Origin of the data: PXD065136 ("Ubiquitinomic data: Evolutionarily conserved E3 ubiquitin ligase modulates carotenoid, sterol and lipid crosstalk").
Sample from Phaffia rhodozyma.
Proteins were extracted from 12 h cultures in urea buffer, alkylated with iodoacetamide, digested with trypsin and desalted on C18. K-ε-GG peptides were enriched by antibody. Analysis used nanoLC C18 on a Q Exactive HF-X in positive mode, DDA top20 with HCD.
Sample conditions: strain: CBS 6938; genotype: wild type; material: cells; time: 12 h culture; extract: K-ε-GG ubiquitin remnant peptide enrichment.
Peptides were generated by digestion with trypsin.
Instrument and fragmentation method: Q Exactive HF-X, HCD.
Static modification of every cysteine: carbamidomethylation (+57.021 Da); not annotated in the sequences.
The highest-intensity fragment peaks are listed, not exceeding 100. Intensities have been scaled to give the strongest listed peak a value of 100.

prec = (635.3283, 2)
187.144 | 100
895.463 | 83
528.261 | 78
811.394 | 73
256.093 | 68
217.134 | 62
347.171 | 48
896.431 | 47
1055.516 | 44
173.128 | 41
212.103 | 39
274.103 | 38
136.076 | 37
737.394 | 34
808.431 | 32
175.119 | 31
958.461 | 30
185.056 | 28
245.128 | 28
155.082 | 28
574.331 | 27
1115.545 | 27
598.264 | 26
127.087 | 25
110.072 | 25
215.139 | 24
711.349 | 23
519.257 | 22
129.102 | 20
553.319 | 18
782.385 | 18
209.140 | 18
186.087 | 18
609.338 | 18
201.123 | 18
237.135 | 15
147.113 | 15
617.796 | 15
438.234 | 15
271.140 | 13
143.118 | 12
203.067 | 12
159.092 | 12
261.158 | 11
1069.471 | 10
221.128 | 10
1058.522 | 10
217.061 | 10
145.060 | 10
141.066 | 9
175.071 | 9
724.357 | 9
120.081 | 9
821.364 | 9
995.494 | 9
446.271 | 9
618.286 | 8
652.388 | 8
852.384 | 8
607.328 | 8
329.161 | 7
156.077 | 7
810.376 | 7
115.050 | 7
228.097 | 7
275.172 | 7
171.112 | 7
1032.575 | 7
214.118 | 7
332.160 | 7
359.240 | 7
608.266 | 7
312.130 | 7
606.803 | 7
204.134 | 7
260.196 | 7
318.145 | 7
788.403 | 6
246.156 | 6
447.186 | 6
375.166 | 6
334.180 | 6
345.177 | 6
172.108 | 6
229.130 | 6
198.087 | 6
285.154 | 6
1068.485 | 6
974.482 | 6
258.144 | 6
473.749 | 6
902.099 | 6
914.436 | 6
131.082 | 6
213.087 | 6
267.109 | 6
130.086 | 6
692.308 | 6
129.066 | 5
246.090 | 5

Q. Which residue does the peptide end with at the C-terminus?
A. Lysine [K].

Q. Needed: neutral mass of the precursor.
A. A neutral mass of 1268.642 Da follows from (m/z − 1.00728) × 2.

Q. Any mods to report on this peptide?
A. Yes, record a diglycine remnant of ubiquitin on K8.

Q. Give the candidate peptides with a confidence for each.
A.
* TIPFSDYK(+114.04)GK - 99%

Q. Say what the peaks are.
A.
ion	m/z
immonium F	120.081
y1-18	129.102
y1-17	130.086
immonium Y	136.076
y1	147.113
a2	187.144
y2	204.134
b2	215.139
PFS internal	332.160
y3	446.271
PFSD internal	447.186
y8-18^2+	519.257
y8^2+	528.261
SDYK(+114.04) internal	608.266
y4	609.338
y5	724.357
y6	811.394
PFSDYK(+114.04) internal	852.384
y7	958.461
y8	1055.516

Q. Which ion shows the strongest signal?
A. You are looking at a2 at m/z 187.144, which corresponds to the first 2 residues (TI), charge 1+, minus CO.

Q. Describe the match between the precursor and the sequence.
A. +1.5 ppm, based on a calculated m/z of 635.3273.